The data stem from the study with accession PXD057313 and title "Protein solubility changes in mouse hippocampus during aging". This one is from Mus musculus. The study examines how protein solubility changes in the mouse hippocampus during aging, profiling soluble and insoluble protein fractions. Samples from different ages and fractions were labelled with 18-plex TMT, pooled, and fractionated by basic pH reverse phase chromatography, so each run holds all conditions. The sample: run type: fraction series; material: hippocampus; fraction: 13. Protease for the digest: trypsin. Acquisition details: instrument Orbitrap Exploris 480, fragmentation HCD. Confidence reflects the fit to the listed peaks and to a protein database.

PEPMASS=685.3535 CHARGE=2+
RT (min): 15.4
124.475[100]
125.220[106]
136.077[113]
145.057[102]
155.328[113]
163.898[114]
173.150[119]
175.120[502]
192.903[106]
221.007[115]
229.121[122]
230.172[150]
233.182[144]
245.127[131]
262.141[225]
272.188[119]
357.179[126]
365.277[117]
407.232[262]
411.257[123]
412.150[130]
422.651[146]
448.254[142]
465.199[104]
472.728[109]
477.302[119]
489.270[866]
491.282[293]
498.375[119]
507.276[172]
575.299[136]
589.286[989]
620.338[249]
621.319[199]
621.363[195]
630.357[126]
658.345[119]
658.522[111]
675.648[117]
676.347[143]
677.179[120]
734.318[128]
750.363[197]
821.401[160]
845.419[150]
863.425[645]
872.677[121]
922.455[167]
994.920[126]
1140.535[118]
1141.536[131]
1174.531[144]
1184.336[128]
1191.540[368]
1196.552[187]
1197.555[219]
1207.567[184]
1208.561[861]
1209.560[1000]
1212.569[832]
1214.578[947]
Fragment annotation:
175.12: y(1) +R
448.25: y(4) +VSS
620.34: y(6) +AT
863.43: y(8) +NE
507.28: b(2) +[TMTpro]-SD
621.32: b(3) +N
750.36: b(4) +E
821.40: b(5) +A
922.46: b(6) +T
245.13: y(2)-NH3
845.42: y(8)-H2O
489.27: b(2)-H2O
676.35: parent-H2O++
Match: [TMTpro]-SDNEATVSSR (very high, 98%)
Monoisotopic mass: 1368.6806 Da; Error: +8.7 ppm; Intensity explained: 26%; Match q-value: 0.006; Species: Mus musculus; Observed mass: 1368.692 Da; Residues whose order the peaks leave open: S1-D2, V7-S9